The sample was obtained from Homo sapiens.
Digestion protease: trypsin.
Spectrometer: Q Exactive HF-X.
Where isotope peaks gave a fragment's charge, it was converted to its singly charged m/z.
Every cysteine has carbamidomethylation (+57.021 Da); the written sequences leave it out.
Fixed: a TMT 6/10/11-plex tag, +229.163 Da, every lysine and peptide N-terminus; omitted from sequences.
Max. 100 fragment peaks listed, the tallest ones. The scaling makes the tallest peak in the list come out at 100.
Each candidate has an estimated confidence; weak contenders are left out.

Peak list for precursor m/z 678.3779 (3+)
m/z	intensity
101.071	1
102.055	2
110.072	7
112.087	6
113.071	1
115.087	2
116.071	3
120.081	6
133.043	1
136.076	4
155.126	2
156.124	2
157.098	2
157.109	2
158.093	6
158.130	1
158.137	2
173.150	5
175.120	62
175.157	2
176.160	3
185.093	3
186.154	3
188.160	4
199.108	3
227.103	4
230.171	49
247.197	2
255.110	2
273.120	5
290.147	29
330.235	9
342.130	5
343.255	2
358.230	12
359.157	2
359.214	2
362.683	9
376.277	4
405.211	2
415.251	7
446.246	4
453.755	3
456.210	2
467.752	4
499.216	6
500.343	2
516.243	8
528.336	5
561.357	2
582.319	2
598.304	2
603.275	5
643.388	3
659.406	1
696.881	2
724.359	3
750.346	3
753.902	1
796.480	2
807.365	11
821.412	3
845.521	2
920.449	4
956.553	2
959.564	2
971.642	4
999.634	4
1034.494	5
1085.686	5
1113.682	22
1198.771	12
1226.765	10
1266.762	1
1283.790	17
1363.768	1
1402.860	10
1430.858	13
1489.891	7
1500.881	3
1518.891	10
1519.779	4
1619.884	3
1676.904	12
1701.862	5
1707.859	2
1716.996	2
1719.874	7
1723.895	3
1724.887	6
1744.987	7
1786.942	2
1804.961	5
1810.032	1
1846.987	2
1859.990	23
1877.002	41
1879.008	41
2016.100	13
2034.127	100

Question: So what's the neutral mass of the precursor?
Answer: Result 2032.112 Da; calc: (m/z − 1.00728) × 3.

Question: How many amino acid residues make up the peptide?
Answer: A total of 14 residues.

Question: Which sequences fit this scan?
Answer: {"QGLNKNLGFSPEDR": "99%"}

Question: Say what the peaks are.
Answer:
- 175.120: y1
- 290.147: y2
- 516.243: y4
- 603.275: y5
- 750.346: y6
- 807.365: y7
- 920.449: y8
- 1034.494: y9
- 358.230: b1
- 415.251: b2
- 528.336: b3
- 999.634: b5
- 1113.682: b6
- 1226.765: b7
- 1283.790: b8
- 1430.858: b9
- 157.109: y1-H2O
- 158.093: y1-NH3
- 273.120: y2-NH3
- 499.216: y4-NH3
- 1266.762: b8-NH3
- 330.235: a1
- 500.343: a3
- 971.642: a5
- 1085.686: a6
- 1198.771: a7
- 1402.860: a9
- 342.130: int(PED)
- 405.211: int(LGFS)
- 101.071: immonium Q
- 102.055: immonium E
- 112.087: immonium R-NH3
- 120.081: immonium F
- 230.171: whole tag

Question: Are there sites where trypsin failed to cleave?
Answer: Missed sites: 1, after K5.

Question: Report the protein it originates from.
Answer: Bifunctional 3'-phosphoadenosine 5'-phosphosulfate synthase 1 (PAPSS1, O43252), residues 93 to 106.